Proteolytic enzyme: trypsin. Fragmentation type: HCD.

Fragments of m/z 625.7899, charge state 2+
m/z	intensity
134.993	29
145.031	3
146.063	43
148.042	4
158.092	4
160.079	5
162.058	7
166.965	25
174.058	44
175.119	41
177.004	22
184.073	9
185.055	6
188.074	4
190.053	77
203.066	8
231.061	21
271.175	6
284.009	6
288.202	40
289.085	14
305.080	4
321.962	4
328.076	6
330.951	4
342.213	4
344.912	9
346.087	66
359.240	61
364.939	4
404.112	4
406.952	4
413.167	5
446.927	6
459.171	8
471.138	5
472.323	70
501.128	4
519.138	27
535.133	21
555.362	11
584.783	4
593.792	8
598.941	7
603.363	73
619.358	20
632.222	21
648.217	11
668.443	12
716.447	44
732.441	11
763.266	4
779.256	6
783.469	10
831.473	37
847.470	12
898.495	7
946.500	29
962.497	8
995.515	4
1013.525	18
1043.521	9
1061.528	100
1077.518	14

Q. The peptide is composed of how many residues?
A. 10 residues long.

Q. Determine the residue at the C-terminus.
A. R, that is, arginine.

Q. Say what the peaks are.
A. 175.119 = y1, 288.202 = y2, 359.240 = y3, 472.323 = y4, 603.363 = y5, 716.447 = y6, 831.473 = y7, 946.500 = y8, 1061.528 = y9, 190.053 = b1, 305.080 = b2, 535.133 = b4, 648.217 = b5, 779.256 = b6, 158.092 = y1-NH3, 271.175 = y2-NH3, 342.213 = y3-NH3, 1043.521 = y9-H2O, 471.138 = b4-CH4SO, 162.058 = a1, 593.792 = parent-CH4SO 2+, 203.066 = internal DD-CO, 231.061 = internal DD, 346.087 = internal DDD, 459.171 = internal DDDL

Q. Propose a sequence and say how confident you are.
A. [Acetyl]-M[Oxidation]DDDLMLALR (95%)

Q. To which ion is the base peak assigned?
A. m/z 1061.528 is y9: the last 9 residues (DDDLMLALR), charge 1+.